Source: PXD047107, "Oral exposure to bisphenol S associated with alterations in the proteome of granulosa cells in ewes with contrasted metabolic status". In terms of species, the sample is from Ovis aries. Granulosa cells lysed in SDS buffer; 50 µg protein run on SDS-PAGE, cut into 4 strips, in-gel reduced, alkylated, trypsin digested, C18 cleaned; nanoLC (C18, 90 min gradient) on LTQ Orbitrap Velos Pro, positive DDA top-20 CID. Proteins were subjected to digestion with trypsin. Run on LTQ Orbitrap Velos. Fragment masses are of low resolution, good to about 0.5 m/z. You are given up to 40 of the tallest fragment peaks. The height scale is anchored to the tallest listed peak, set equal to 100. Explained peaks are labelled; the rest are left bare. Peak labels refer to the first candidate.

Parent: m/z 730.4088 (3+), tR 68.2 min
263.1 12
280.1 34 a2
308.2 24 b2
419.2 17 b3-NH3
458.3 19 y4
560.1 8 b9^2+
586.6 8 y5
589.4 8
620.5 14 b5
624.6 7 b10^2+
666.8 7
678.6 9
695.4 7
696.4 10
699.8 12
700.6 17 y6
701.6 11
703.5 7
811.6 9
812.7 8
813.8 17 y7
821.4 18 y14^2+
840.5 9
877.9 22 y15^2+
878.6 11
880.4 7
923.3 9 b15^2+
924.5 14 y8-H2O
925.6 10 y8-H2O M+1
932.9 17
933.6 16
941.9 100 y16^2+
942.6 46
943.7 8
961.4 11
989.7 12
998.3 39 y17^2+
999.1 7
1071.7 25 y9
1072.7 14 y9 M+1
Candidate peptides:
#1 (+57.02)-HLQLAIRNDEELNKLLGR (confidence 50%)
#2 H(+57.02)LQLAIRNDEELNKLLGR (confidence 40%)
Precursor neutral mass: 2188.205 Da